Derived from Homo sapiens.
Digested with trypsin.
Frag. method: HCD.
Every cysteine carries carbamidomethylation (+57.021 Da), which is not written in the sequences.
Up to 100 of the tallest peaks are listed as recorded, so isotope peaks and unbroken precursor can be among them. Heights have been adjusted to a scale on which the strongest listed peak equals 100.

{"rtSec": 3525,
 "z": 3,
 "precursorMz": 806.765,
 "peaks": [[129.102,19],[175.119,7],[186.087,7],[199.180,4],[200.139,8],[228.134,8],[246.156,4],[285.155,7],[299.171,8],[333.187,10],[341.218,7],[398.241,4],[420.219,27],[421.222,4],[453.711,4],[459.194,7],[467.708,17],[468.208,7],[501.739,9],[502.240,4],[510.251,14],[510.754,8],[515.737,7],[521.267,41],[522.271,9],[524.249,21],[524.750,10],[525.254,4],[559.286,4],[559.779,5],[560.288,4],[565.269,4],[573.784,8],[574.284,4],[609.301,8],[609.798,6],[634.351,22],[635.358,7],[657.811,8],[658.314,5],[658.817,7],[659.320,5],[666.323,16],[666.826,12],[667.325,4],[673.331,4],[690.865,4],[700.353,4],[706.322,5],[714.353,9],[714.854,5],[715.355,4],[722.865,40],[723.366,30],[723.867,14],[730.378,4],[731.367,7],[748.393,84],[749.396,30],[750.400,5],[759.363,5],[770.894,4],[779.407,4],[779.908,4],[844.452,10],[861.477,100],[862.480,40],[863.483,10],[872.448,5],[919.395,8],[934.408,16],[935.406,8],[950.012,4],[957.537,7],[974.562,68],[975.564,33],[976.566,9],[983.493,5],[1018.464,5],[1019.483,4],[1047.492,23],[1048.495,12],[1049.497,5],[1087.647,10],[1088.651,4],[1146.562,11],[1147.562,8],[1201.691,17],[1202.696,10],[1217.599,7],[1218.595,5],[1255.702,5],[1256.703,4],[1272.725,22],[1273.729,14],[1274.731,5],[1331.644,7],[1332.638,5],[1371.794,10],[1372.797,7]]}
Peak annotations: 175.119 is y1 | 246.156 is y2 | 333.187 is y3 | 420.219 is y4 | 521.267 is y5 | 634.351 is y6 | 748.393 is y7 | 861.477 is y8 | 974.562 is y9 | 1087.647 is y10 | 1201.691 is y11 | 1272.725 is y12 | 1371.794 is y13 | 559.286 is b5 | 706.322 is b6 | 934.408 is b8 | 467.708 is b8 2+ | 1047.492 is b9 | 524.249 is b9 2+ | 1146.562 is b10 | 573.784 is b10 2+ | 1217.599 is b11 | 609.301 is b11 2+ | 1331.644 is b12 | 666.323 is b12 2+ | 722.865 is b13 2+ | 779.407 is b14 2+ | 730.378 is y7-H2O | 731.367 is y7-NH3 | 844.452 is y8-NH3 | 957.537 is y9-NH3 | 1255.702 is y12-NH3 | 459.194 is b8-NH3 2+ | 983.493 is b9-CH4SO | 515.737 is b9-NH3 2+ | 565.269 is b10-NH3 2+ | 657.811 is b12-NH3 2+ | 714.353 is b13-NH3 2+ | 770.894 is b14-NH3 2+ | 186.087 is AN internal | 200.139 is NI-CO internal | 228.134 is NI internal | 285.155 is VAN internal | 299.171 is ANL internal | 341.218 is NLL internal | 398.241 is NIVA internal | 421.222 is y4 isotope | 468.208 is b8 2+ isotope | 522.271 is y5 isotope | 524.750 is b9 2+ isotope | 525.254 is b9 2+ 2nd isotope | 574.284 is b10 2+ isotope | 609.798 is b11 2+ isotope | 635.358 is y6 isotope | 658.314 is b12-NH3 2+ isotope | 658.817 is b12-NH3 2+ 2nd isotope | 659.320 is b12-NH3 2+ 3rd isotope | 666.826 is b12 2+ isotope | 667.325 is b12 2+ 2nd isotope | 714.854 is b13-NH3 2+ isotope | 715.355 is b13-NH3 2+ 2nd isotope | 723.366 is b13 2+ isotope | 723.867 is b13 2+ 2nd isotope | 749.396 is y7 isotope | 750.400 is y7 2nd isotope | 779.908 is b14 2+ isotope | 862.480 is y8 isotope | 863.483 is y8 2nd isotope | 935.406 is b8 isotope | 975.564 is y9 isotope | 976.566 is y9 2nd isotope | 1048.495 is b9 isotope | 1049.497 is b9 2nd isotope | 1088.651 is y10 isotope | 1147.562 is b10 isotope | 1202.696 is y11 isotope | 1218.595 is b11 isotope | 1256.703 is y12-NH3 isotope | 1273.729 is y12 isotope | 1274.731 is y12 2nd isotope | 1332.638 is b12 isotope | 1372.797 is y13 isotope
Leading candidate: KPFDAM[+15.9949]NNIVANLLLNLTSSAR
Assignment confidence: 0.99
Mods: oxidation on M6
Theoretical neutral mass: 2417.2737 Da
Bonds covered: 16 of 21
Residues whose order the peaks leave open: K1-A5